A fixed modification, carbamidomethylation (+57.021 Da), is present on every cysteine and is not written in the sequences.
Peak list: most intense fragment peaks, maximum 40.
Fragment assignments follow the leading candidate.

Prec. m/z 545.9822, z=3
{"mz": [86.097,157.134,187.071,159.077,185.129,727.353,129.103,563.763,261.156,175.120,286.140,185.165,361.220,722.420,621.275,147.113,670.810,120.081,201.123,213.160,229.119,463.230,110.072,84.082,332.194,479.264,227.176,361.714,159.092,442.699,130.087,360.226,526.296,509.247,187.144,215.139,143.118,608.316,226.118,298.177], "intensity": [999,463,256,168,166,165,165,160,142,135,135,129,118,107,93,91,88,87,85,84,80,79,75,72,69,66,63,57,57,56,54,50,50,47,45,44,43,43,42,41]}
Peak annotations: 147.113 (y1) | 526.296 (y4) | 722.420 (y6) | 361.714 (y6^2) | 229.119 (b2) | 129.103 (y1-H2O) | 130.087 (y1-NH3) | 201.123 (a2) | 463.230 (int. PVEH) | 479.264 (int. VEHI) | 84.082 (Imm-K-NH3) | 86.097 (Imm-L/I) | 110.072 (Imm-H)
ID: LDITTLTGVPVEHIK (90%)
PTMs: none; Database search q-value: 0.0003; From protein: NADH dehydrogenase [ubiquinone] iron-sulfur protein 4, mitochondrial (NDUFS4, A0ABI7XQT1); Residues: 59-73; Order not fixed by the main ion series: L1-D2, I3-V9, P10-V11, E12-I14

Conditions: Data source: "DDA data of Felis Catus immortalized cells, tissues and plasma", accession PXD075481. Sample: Felis catus. Experimental condition: material: brain tissue; health: healthy. The peptides come from proteins digested with trypsin. Acquisition details: instrument Q Exactive HF, fragmentation HCD.